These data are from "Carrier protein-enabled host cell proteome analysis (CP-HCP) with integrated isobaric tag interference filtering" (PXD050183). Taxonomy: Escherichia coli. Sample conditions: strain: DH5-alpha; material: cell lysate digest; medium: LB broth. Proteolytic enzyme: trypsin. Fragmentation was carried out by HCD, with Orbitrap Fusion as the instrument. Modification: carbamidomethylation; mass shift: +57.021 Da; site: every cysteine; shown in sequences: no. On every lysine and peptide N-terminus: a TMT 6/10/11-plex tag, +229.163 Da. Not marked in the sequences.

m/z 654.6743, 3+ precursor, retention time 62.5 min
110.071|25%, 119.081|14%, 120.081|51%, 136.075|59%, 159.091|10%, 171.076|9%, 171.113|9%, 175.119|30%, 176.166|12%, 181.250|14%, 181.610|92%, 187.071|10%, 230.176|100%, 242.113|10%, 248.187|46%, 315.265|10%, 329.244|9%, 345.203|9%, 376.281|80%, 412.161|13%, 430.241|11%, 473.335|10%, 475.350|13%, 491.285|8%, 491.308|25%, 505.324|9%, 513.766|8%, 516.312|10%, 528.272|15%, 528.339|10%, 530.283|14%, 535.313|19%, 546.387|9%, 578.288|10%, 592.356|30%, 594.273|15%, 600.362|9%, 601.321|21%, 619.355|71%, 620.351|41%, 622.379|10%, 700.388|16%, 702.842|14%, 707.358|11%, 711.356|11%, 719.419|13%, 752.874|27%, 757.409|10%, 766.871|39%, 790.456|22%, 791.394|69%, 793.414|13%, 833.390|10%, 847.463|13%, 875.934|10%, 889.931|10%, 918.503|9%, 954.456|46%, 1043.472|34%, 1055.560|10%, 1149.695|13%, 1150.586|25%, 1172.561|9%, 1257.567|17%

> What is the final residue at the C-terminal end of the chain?
K (lysine).

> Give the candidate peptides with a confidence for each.
1. FNQGDYFAAVEDK: almost certain, 99%

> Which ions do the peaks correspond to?
376.281 y1+; 791.394 b5+; 136.075 imm(Y); 120.081 imm(F); 954.456 b6+; 620.351 y3+; 491.308 y2+; 790.456 y5+; 719.419 y4+; 1172.561 b8+; 491.285 b2+

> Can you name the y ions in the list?
y1, y2, y3, y4 and y5.

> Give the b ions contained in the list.
b2, b5, b6 and b8.

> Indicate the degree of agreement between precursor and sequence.
Referenced to the computed m/z of 654.6718, the error is +3.8 ppm.

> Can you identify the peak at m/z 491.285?
m/z 491.285 is assigned as b2+, that is, the first 2 residues (FN), charge 1+.